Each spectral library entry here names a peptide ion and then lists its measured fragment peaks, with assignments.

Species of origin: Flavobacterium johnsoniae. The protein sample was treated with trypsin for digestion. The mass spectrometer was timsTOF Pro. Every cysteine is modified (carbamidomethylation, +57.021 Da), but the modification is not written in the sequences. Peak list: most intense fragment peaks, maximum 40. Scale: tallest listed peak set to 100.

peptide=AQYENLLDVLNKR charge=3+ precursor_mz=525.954
269.1578 14
284.1695 27
315.7103 21
339.1742 17
348.1360 26
376.1372 19
407.1582 73 int. YEN
449.8969 25
452.2477 21
485.8094 20 y8++
493.2544 24
496.2694 22
500.1113 14
502.7920 23
504.7219 25
514.6063 31
530.3409 100 y4
535.7690 18
542.8516 19
543.8298 26
588.2886 17
607.3524 20 y10++
607.8403 25
613.3339 18
629.4105 55 y5
656.3329 26
682.4255 18
688.8729 22 y11++
689.3779 69
702.3124 19 b6-NH3
738.4354 17
744.4285 94 y6
772.3716 20
812.2654 15
857.5215 62 y7
932.4245 15
971.6071 15
1032.5950 17
1079.5801 15
1488.7924 57
Reliability: confident

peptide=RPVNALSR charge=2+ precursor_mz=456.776
245.1228 3 y2-NH3
245.1302 2
268.1274 1
315.1281 1
326.2292 1
356.1381 1
369.7186 2 b7++
375.2318 2 y3
379.7235 1
400.1847 1
409.1740 1
427.7501 1
428.2480 3
434.2625 1
438.7652 1
444.2051 1
467.2707 3 b4
538.3004 6 b5
541.2699 1
560.3151 3 y5
569.3376 2
606.3654 1
622.2880 1
623.3927 6 a6
634.3613 2 b6-NH3
651.3901 6 b6
659.3821 1 y6
661.3857 1
670.3506 1
693.4137 2
738.4237 3 b7
740.3987 1
756.4373 11 y7
771.4476 1
853.4860 5
894.5151 19
912.5362 100 prec
Reliability: probable